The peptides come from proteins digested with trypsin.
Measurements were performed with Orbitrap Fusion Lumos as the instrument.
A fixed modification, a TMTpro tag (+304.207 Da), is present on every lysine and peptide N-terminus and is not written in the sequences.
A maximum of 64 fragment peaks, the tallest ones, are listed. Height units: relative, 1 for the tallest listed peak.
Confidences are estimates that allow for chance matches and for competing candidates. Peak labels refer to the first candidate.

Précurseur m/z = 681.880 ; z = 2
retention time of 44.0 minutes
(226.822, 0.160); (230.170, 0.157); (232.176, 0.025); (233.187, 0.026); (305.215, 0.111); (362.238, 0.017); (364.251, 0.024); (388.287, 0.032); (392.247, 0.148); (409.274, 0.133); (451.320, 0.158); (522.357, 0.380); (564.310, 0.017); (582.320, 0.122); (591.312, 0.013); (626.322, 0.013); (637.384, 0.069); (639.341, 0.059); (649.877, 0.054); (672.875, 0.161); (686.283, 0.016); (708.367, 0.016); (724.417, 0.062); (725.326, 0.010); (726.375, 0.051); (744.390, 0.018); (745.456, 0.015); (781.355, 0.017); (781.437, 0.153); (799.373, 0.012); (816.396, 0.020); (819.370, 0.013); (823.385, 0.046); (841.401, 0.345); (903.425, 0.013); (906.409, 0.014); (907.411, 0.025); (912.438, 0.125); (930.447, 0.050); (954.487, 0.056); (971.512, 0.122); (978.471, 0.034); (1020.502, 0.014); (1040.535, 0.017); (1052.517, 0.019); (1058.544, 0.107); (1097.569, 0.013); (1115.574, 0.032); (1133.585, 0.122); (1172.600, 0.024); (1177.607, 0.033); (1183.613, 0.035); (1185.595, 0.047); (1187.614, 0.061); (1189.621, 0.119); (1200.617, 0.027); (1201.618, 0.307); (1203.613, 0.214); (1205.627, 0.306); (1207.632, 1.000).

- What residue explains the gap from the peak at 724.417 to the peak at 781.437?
  They sit 57.020 apart, and that matches glycine (G) (residue mass 57.021).

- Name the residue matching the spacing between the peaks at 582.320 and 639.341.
  The gap comes to 57.021. The residue that fits is glycine (G), residue mass 57.021.

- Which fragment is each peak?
  305.215: cleaved tag, 364.251: a1, 392.247: b1, 451.320: y1, 522.357: y2, 564.310: b2-H2O, 582.320: b2, 637.384: y3, 639.341: b3, 672.875: precursor-H2O²⁺, 708.367: b4-H2O, 724.417: y4, 726.375: b4, 781.437: y5, 823.385: b5-H2O, 841.401: b5, 912.438: b6, 954.487: y6-NH3, 971.512: y6

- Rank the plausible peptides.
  {"SW[Trp->Kynurenin]GSDAK": "strong, 90%"}

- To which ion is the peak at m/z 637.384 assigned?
  m/z 637.384: y3, the last 3 residues (DAK), charge 1+.

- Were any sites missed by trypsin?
  It has none.

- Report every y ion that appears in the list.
  y1, y2, y3, y4, y5 and y6.

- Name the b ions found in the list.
  b1, b2, b3, b4, b5 and b6.